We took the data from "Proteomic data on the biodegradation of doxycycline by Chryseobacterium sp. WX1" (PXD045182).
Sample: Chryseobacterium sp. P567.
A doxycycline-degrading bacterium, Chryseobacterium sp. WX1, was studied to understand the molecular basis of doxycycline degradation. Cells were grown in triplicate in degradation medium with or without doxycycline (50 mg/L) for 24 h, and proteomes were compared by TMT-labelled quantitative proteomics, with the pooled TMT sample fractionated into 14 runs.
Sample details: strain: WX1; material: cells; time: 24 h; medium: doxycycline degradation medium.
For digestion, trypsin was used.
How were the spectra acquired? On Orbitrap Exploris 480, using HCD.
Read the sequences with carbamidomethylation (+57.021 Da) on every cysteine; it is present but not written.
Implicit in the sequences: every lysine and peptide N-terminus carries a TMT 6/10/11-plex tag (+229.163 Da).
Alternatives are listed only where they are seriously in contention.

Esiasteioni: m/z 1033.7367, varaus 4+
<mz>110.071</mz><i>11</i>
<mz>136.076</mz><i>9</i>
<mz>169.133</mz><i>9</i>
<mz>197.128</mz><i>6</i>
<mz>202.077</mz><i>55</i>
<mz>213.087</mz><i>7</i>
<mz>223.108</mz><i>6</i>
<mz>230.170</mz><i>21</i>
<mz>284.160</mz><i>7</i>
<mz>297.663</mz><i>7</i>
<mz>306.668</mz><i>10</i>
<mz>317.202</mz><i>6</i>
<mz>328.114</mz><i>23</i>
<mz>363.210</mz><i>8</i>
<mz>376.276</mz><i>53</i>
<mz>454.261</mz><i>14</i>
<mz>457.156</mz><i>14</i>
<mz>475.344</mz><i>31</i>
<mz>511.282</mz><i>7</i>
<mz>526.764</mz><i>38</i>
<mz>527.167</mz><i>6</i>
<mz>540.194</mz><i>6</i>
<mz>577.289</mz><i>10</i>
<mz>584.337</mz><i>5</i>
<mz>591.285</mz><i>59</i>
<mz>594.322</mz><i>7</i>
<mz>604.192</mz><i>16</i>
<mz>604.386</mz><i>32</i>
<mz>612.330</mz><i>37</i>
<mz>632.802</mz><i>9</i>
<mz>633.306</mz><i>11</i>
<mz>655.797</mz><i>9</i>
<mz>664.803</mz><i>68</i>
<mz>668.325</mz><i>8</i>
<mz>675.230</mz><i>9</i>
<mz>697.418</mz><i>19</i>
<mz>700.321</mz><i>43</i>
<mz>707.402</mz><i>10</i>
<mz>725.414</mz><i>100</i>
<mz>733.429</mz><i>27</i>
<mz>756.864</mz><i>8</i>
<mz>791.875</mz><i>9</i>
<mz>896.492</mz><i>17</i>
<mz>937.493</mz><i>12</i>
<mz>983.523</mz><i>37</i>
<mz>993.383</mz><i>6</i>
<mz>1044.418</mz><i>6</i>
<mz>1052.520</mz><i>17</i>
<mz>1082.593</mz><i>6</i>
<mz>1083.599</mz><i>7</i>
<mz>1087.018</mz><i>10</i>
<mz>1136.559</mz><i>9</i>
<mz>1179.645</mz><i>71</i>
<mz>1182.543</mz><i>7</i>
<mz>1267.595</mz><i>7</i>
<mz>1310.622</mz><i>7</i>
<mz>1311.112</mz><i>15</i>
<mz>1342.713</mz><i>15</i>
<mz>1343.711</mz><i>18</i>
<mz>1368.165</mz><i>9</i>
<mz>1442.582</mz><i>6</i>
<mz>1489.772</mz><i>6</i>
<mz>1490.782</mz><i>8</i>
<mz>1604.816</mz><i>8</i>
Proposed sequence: SHGTLPDDEM[Oxidation]ALSFDVGVDCHNFYPVSYEEVK
Match probability: 99%
Elemental formula: C177[13C]8H273N41[15N]2O60S2; Matched intensity: 83%; Bonds covered: 21 of 31; Neutral mass: 4130.918 Da; Residues whose order the peaks leave open: P6-D7, S13-N22
Fragment ions:
<mz>110.071</mz><i>11</i> immonium H
<mz>136.076</mz><i>9</i> immonium Y
<mz>169.133</mz><i>9</i> internal-PV-CO
<mz>197.128</mz><i>6</i> internal-PV
<mz>202.077</mz><i>55</i> ?
<mz>213.087</mz><i>7</i> internal-PD
<mz>223.108</mz><i>6</i> ?
<mz>230.170</mz><i>21</i> tag ion
<mz>284.160</mz><i>7</i> internal-PVS
<mz>297.663</mz><i>7</i> b4-H2O++
<mz>306.668</mz><i>10</i> b4++
<mz>317.202</mz><i>6</i> b1
<mz>328.114</mz><i>23</i> internal-PDD
<mz>363.210</mz><i>8</i> b5++
<mz>376.276</mz><i>53</i> y1
<mz>454.261</mz><i>14</i> b2
<mz>457.156</mz><i>14</i> internal-PDDE
<mz>475.344</mz><i>31</i> y2
<mz>511.282</mz><i>7</i> b3
<mz>526.764</mz><i>38</i> b8++
<mz>527.167</mz><i>6</i> internal-DCHN
<mz>540.194</mz><i>6</i> ?
<mz>577.289</mz><i>10</i> ?
<mz>584.337</mz><i>5</i> a4
<mz>591.285</mz><i>59</i> b9++
<mz>594.322</mz><i>7</i> b4-H2O
<mz>604.192</mz><i>16</i> internal-PDDEM[Oxidation]
<mz>604.386</mz><i>32</i> y3
<mz>612.330</mz><i>37</i> b4
<mz>632.802</mz><i>9</i> ?
<mz>633.306</mz><i>11</i> ?
<mz>655.797</mz><i>9</i> b10-H2O++
<mz>664.803</mz><i>68</i> b10++
<mz>668.325</mz><i>8</i> ?
<mz>675.230</mz><i>9</i> internal-PDDEM[Oxidation]A
<mz>697.418</mz><i>19</i> a5
<mz>700.321</mz><i>43</i> b11++
<mz>707.402</mz><i>10</i> b5-H2O
<mz>725.414</mz><i>100</i> b5
<mz>733.429</mz><i>27</i> y4
<mz>756.864</mz><i>8</i> b12++
<mz>791.875</mz><i>9</i> ?
<mz>896.492</mz><i>17</i> y5
<mz>937.493</mz><i>12</i> b7
<mz>983.523</mz><i>37</i> y6
<mz>993.383</mz><i>6</i> ?
<mz>1044.418</mz><i>6</i> ?
<mz>1052.520</mz><i>17</i> b8
<mz>1082.593</mz><i>6</i> y7
<mz>1083.599</mz><i>7</i> y7 M+1
<mz>1087.018</mz><i>10</i> ?
<mz>1136.559</mz><i>9</i> ?
<mz>1179.645</mz><i>71</i> y8
<mz>1182.543</mz><i>7</i> ?
<mz>1267.595</mz><i>7</i> ?
<mz>1310.622</mz><i>7</i> y20++
<mz>1311.112</mz><i>15</i> ?
<mz>1342.713</mz><i>15</i> y9
<mz>1343.711</mz><i>18</i> y9 M+1
<mz>1368.165</mz><i>9</i> ?
<mz>1442.582</mz><i>6</i> ?
<mz>1489.772</mz><i>6</i> y10
<mz>1490.782</mz><i>8</i> y10 M+1
<mz>1604.816</mz><i>8</i> ?